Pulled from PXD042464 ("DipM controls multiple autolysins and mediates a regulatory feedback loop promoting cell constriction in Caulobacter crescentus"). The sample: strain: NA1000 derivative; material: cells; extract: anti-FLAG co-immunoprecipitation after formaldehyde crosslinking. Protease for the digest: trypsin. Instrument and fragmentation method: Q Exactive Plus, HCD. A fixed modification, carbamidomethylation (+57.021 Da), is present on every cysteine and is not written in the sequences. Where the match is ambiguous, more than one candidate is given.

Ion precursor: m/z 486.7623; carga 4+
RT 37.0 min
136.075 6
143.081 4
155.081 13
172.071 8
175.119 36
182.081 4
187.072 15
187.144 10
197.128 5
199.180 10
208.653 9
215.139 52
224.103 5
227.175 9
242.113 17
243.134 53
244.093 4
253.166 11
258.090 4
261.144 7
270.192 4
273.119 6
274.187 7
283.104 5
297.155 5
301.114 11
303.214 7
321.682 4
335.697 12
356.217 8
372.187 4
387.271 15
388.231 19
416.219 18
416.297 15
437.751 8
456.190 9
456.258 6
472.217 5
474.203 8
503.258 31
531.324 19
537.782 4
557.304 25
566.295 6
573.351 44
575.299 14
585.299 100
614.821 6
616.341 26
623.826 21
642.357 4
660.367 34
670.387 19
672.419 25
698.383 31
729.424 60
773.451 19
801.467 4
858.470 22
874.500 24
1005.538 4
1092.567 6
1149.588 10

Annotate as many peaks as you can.
m/z 155.081: internal PG
m/z 175.119: y(1)
m/z 187.072: internal EG
m/z 187.144: internal TL-CO
m/z 197.128: internal TL-H2O
m/z 208.653: y(3)^2
m/z 215.139: internal TL
m/z 224.103: internal PGS-H2O
m/z 242.113: internal PGS
m/z 243.134: internal EL
m/z 253.166: b(2)-NH3
m/z 270.192: b(2)
m/z 303.214: y(2)
m/z 321.682: y(5)-H2O^2
m/z 416.219: y(11)^3
m/z 416.297: y(3)
m/z 437.751: y(7)^2
m/z 456.258: b(4)
m/z 472.217: internal REGE
m/z 474.203: internal PGSMT
m/z 531.324: y(4)
m/z 537.782: y(9)-H2O^2
m/z 557.304: a(5)
m/z 566.295: y(10)-H2O^2
m/z 575.299: y(10)^2
m/z 585.299: b(5)
m/z 614.821: y(11)-H2O^2
m/z 623.826: y(11)^2
m/z 642.357: y(5)-H2O
m/z 660.367: y(5)
m/z 670.387: a(6)
m/z 698.383: b(6)
m/z 773.451: y(6)
m/z 874.500: y(7)
m/z 1005.538: y(8)
m/z 1092.567: y(9)
m/z 1149.588: y(10)

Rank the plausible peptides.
{"LREGELPGSMTLEDLKR": "very high"}
Probably co-isolated: GGGEVWLVR, charge 2, m/z 486.77; its peaks: b(3) 172.071, y(2) 274.187, b(4) 301.114, y(3) 387.271, y(4) 573.351, y(5) 672.419